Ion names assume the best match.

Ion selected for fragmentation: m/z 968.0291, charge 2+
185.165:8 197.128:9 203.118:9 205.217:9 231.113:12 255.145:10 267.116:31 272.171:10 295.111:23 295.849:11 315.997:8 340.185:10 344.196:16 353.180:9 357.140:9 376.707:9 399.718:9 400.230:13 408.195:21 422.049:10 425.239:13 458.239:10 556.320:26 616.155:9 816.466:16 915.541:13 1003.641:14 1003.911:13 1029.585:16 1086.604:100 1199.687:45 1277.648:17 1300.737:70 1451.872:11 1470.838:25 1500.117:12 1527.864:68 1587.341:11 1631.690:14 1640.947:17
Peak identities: 231.113 b2-64 | 255.145 y2-17 | 267.116 a2 | 272.171 y2 | 295.111 b2 | 344.196 b3-64 | 400.230 y3 | 408.195 b3 | 458.239 b5-64 | 556.320 y5 | 816.466 y7 | 915.541 y8 | 1029.585 y9 | 1086.604 y10 | 1199.687 y11 | 1300.737 y12 | 1470.838 y14 | 1527.864 y15 | 1640.947 y16
Top hit: M(ox)FLGGLTLGNVFIGVQPR
ID confidence: 99%
Close rivals: nothing close
Mods: oxidation on M1
Calculated mass: 1934.0448 Da
Mass error: -0.6 ppm
Explained intensity: 71%
Protein: magnesium chelatase (CT1955, H2VFJ5)
Organism: Chlorobaculum tepidum
Order taken from the database: M1-F2, G5-L6, F12-I13, G14-V15, P17-R18

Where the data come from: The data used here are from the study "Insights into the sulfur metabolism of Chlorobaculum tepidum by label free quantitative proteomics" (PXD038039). The sample derives from Chlorobaculum tepidum TLS. Conditions of this sample: material: whole cell lysate; time: 40 hours post incubation. The digestion used trypsin. Precursor fragmentation: HCD.